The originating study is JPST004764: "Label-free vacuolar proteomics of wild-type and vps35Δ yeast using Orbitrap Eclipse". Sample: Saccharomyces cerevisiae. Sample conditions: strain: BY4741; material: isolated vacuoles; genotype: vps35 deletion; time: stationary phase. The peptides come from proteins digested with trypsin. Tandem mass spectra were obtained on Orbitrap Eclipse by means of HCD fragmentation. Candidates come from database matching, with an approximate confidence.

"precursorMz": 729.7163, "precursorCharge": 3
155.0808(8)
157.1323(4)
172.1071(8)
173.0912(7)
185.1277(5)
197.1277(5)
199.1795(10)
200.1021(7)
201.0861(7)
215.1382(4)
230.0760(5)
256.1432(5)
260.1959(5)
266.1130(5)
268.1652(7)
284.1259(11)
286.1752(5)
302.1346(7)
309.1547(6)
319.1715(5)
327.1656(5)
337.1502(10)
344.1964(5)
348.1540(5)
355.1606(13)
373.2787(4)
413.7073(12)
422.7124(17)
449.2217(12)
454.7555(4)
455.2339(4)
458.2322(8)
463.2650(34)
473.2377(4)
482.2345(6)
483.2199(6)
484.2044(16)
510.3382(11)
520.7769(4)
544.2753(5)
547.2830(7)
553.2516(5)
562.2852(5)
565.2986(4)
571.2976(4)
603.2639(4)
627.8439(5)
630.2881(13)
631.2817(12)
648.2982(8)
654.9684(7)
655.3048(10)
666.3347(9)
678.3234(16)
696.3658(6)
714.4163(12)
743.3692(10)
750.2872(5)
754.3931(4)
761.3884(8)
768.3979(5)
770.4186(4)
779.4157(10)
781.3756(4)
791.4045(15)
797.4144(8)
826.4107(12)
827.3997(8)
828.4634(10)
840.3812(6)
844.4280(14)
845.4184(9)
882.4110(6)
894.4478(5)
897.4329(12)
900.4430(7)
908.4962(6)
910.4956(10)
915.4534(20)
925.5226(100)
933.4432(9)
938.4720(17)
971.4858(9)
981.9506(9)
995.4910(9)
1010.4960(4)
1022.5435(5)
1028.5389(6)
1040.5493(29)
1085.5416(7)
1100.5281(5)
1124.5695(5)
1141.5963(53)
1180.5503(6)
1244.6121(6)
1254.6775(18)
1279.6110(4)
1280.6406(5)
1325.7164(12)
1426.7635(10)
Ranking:
  QATAEFLTALTDPNGFHLIK (confident)
Modifications: none | Mass error: -4.6 ppm | Explained intensity: 53% | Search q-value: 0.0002 | From protein: Protein SNQ2 (SNQ2, P32568)
Annotation: y8 925.5226, y10 1141.5963, y8++ 463.2650, y9 1040.5493, b9-H2O 915.4534, y11 1254.6775, b5-NH3 484.2044, b4-NH3 355.1606, b6-H2O 630.2881, y12 1325.7164, y4 510.3382, b3-NH3 284.1259, y7 828.4634, b7-H2O 743.3692, y13 1426.7635, int PNGFHL 666.3347, int AT-H2O 155.0808, b6 648.2982, a2 172.1071, int AT 173.0912, b2 200.1021, int AE 201.0861, int TAE 302.1346, int LTA-H2O 268.1652, b12-H2O 1244.6121, b5-H2O 483.2199, b10-H2O 1028.5389, y10-NH3 1124.5695, y11++ 627.8439, int PNGFH 553.2516, int AL 185.1277, y2 260.1959, int LT-H2O 197.1277, int LTA 286.1752, y9-H2O 1022.5435, int AEF 348.1540, int LT 215.1382, y9++ 520.7769, y10++ 571.2976, int AL-CO 157.1323, y8-NH3++ 454.7555, y3 373.2787